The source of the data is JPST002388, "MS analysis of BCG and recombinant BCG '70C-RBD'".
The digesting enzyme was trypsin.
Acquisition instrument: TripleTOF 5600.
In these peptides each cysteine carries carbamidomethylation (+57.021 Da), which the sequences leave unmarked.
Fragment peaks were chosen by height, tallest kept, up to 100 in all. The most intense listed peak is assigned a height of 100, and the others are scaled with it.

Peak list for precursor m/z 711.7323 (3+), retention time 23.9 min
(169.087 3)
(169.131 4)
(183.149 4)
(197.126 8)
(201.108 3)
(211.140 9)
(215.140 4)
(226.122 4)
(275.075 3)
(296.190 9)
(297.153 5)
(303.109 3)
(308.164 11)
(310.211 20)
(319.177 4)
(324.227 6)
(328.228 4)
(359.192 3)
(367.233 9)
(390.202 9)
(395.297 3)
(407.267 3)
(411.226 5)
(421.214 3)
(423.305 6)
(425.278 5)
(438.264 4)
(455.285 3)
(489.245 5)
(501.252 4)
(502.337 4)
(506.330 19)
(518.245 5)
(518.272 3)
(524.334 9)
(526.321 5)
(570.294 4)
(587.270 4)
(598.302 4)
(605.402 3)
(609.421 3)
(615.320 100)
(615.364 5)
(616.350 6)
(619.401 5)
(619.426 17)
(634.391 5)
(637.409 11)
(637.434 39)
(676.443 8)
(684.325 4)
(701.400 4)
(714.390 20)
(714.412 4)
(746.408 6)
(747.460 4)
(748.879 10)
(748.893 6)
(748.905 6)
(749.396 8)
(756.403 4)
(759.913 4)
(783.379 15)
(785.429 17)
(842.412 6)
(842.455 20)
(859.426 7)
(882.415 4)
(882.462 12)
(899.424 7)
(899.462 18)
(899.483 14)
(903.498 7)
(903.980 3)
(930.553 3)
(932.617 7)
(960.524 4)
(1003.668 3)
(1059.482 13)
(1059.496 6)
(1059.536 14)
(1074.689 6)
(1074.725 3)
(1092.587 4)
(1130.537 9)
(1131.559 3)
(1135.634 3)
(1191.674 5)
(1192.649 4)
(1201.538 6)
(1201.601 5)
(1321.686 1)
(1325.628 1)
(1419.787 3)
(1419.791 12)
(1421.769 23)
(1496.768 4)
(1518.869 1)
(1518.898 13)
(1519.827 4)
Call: ITLPLVPVVAACGGAVPQASGR, 99%
Formula: C94H161N27O27S
Mass error: -1.2 ppm
Cleavages seen: 15 of 21
Fragment matches: b2-H2O (197.126) | b2 (215.140) | int PQA (297.153) | y6^2 (308.164) | b3-H2O (310.211) | y3 (319.177) | int LPL (324.227) | b3 (328.228) | int PVVA (367.233) | y4 (390.202) | b4-H2O (407.267) | b4 (425.278) | y5-NH3 (501.252) | y5 (518.272) | y6-NH3 (598.302) | int PLVPVV (605.402) | y6 (615.320) | b6-H2O (619.426) | b6 (637.434) | y7 (714.390) | y16^2 (748.879) | y8 (785.429) | y9 (842.455) | y10 (899.462) | y19^2 (903.498) | b9 (932.617) | b10 (1003.668) | y11 (1059.496) | b11 (1074.689) | y12 (1130.537) | b15 (1419.791) | y16 (1496.768) | b16 (1518.869)